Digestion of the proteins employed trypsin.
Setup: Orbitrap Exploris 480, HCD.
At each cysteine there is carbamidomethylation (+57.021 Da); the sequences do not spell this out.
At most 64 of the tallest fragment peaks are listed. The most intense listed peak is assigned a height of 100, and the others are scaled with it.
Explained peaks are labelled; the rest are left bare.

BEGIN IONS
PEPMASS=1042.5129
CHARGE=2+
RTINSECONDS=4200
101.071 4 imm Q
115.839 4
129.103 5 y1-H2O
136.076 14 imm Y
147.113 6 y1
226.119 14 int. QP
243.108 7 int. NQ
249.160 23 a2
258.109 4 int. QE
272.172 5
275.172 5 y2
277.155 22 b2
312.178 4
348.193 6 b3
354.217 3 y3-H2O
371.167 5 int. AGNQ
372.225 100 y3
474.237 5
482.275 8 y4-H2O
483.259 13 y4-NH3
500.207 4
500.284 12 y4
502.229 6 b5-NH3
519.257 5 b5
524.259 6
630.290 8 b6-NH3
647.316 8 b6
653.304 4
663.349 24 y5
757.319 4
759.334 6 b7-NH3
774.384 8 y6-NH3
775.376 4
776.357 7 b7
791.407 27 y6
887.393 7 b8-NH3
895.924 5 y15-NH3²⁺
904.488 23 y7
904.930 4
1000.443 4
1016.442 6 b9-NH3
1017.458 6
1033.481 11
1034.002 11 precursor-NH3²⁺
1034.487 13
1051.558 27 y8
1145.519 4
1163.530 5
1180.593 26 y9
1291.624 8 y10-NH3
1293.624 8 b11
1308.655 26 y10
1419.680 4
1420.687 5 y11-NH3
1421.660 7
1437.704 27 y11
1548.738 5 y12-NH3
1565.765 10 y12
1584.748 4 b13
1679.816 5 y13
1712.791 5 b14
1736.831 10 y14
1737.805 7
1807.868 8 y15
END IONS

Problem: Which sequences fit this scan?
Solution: YLAGNQEQEFLQYQPQK
ID confidence: 0.99

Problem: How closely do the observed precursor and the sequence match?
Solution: Theory gives m/z 1042.5078; the error is then +4.9 ppm.

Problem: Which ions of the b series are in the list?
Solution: b2, b3, b5, b6, b7, b11, b13 and b14.

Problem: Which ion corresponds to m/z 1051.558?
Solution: For m/z 1051.558, the assignment is y8: the last 8 residues (FLQYQPQK), charge 1+.

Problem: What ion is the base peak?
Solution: The ion observed at m/z 372.225 is y3. It represents the last 3 residues (PQK), charge 1+.